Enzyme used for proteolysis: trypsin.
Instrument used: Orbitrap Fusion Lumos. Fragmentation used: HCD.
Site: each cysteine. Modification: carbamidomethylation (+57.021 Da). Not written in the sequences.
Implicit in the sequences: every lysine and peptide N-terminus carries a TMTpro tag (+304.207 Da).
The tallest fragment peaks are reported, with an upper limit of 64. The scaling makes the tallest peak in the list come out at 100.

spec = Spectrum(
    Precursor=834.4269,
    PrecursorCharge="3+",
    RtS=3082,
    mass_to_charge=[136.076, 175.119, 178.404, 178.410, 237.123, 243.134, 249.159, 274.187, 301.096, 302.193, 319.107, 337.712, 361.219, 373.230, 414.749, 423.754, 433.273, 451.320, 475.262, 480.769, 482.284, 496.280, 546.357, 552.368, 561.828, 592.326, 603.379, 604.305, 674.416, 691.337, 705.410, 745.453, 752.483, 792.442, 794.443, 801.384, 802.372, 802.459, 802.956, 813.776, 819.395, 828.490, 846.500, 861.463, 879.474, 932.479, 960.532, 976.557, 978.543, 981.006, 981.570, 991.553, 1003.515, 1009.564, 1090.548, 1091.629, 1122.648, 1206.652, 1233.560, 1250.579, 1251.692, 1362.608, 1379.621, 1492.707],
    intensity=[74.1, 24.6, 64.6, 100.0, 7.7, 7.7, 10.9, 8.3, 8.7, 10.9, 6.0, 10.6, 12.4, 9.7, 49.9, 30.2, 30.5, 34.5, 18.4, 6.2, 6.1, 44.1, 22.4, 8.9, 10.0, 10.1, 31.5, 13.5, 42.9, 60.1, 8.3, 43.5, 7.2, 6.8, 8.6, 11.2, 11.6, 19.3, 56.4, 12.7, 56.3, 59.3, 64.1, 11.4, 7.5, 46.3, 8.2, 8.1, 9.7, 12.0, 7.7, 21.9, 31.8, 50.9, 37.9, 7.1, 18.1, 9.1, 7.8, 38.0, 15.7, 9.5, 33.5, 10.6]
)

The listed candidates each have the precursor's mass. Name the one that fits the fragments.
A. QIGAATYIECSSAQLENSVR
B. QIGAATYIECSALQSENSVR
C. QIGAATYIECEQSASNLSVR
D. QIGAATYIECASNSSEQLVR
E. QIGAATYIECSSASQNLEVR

B
The number of matched b and y ions is 19 for A, 22 for B, 16 for C, 16 for D and 16 for E.

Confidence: 0.99
Peak labels: Y immonium (136.076), y1 (175.119), internal IE (243.134), y2 (274.187), internal CSA-H2O (301.096), internal CSA (319.107), y3 (361.219), b1 (433.273), y4 (475.262), b2 (546.357), b3 (603.379), y5 (604.305), b4 (674.416), y6 (691.337), b5 (745.453), y7-H2O (801.384), y7-NH3 (802.372), y7 (819.395), b6-H2O (828.490), b6 (846.500), y8 (932.479), a7 (981.570), b7-H2O (991.553), y9 (1003.515), b7 (1009.564), y10 (1090.548), b8 (1122.648), y11-NH3 (1233.560), y11 (1250.579), b9 (1251.692), y12 (1379.621), y13 (1492.707)